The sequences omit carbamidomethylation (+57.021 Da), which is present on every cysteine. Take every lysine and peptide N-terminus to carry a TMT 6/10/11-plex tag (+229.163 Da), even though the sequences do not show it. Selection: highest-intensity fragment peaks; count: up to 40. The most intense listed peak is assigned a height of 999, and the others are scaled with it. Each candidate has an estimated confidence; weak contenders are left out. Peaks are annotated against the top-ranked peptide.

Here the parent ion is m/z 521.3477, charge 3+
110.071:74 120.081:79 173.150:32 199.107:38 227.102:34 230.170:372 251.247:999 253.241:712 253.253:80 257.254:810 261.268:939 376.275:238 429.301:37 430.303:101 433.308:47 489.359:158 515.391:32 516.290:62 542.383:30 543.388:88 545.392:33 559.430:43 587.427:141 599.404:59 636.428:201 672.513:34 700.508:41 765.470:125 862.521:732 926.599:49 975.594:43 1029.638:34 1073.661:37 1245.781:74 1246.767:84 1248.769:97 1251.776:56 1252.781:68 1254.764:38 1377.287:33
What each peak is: 376.275 = y1+ +K, 489.359 = y2+ +L, 636.428 = y3+ +F, 765.470 = y4+ +E, 862.521 = y5+ +P, 975.594 = y6+ +I, 587.427 = b1+ +K, 700.508 = b2+ +I, 926.599 = b4+ +PE, 1073.661 = b5+ +F, 559.430 = a1+, 672.513 = a2+, 120.081 = F immonium, 230.170 = whole tag
Call: KIPEFLK
Probability: 99%
Not ruled out: -
Modified residues: only the fixed ones
Theoretical neutral mass: 1561.0212 Da
Share of listed intensity explained: 33%
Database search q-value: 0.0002
Order not shown by the fragments: none

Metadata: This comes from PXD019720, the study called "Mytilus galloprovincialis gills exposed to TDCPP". Sampled organism(s): Mytilus galloprovincialis. Sample details: run type: fraction series; material: gills; mixed conditions: control, solvent control (acetone) and TDCPP 10 µg/L at 7 and 28 days; extract: high pH reversed-phase peptide fraction; fraction: fraction 7. Protein digestion was performed with trypsin. Acquisition was done on LTQ Orbitrap Elite.